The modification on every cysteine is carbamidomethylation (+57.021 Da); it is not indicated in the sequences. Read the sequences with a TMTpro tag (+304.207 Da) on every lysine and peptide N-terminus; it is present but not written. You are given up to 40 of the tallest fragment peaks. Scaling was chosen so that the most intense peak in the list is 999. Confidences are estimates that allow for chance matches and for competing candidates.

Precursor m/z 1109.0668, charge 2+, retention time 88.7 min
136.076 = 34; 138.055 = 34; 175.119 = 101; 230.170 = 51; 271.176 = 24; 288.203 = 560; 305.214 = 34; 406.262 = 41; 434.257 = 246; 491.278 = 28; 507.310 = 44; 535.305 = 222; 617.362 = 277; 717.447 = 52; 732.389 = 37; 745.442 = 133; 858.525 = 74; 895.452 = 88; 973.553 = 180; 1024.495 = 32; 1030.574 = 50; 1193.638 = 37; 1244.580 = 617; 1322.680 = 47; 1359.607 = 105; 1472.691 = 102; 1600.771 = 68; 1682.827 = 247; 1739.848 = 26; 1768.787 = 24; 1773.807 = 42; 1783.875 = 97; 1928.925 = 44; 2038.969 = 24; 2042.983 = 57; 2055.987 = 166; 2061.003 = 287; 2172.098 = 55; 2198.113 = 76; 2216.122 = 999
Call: ETPILDGYEYDITDLR (99%)
Formula: C93[13C]7H154N20[15N]2O34
Theoretical neutral mass: 2216.1173 Da
Explained intensity: 65%
Cleavages seen: 12 of 15
Source protein: RCG46046 (Astn1, A6ID38)
Location: 235-250
Residues whose order the peaks leave open: P3-I4, I12-D14
Fragment ions: 175.119 = y1 +R; 288.203 = y2 +L; 617.362 = y5 +ITD; 732.389 = y6 +D; 895.452 = y7 +Y; 1024.495 = y8 +E; 1244.580 = y10 +GY; 1359.607 = y11 +D; 1472.691 = y12 +L; 1682.827 = y14 +PI; 1783.875 = y15 +T; 434.257 = b1 +E; 535.305 = b2 +T; 745.442 = b4 +PI; 858.525 = b5 +L; 973.553 = b6 +D; 1030.574 = b7 +G; 1193.638 = b8 +Y; 1322.680 = b9 +E; 1600.771 = b11 +YD; 271.176 = y2-NH3; 406.262 = a1; 507.310 = a2; 717.447 = a4; 136.076 = imm(Y); 305.214 = tag ion

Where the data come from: Sampled organism(s): Rattus norvegicus. Sample conditions: material: hippocampus; time: young adult (8 weeks old at start); tmt mix: ethanol gavage and water gavage rats; fraction: 13. Enzyme: trypsin. Instrument: Q Exactive HF.